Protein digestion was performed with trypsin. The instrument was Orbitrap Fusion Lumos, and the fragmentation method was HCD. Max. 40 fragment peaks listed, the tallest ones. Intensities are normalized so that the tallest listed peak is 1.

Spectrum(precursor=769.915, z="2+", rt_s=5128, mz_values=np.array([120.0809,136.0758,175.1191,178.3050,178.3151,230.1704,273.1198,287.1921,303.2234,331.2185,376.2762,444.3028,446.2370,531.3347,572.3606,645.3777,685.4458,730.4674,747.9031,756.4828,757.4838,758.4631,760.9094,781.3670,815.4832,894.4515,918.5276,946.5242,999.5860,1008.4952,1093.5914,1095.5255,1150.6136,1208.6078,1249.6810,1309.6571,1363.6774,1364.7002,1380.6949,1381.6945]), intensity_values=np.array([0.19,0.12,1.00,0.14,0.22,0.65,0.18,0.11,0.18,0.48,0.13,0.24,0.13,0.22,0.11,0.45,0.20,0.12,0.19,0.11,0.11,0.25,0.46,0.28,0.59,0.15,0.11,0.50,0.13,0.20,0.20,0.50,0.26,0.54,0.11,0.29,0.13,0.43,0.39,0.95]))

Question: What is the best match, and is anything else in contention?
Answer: (tmt)-TLSNLGMFGVDR
Probability: 0.99

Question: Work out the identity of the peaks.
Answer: immonium F (120.0809) | y1 (175.1191) | tag ion (230.1704) | y2-NH3 (273.1198) | a1 (303.2234) | b1 (331.2185) | b2 (444.3028) | y4 (446.2370) | b3 (531.3347) | b4 (645.3777) | a5 (730.4674) | b5 (758.4631) | precursor-H2O(2+) (760.9094) | y7 (781.3670) | b6 (815.4832) | y8 (894.4515) | a7 (918.5276) | b7 (946.5242) | y9 (1008.4952) | b8 (1093.5914) | y10 (1095.5255) | b9 (1150.6136) | y11 (1208.6078) | b10 (1249.6810) | b11 (1364.7002)

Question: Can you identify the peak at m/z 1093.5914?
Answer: m/z 1093.5914 is due to b8, that is, the first 8 residues (TLSNLGMF), charge 1+.

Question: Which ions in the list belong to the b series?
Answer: b1, b2, b3, b4, b5, b6, b7, b8, b9, b10 and b11.

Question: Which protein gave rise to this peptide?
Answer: Dihydrolipoyllysine-residue acetyltransferase component 4 of pyruvate dehydrogenase complex, chloroplastic (LTA2, Q9SQI8), residues 398 to 409; it is shared, with other genes numbering 5.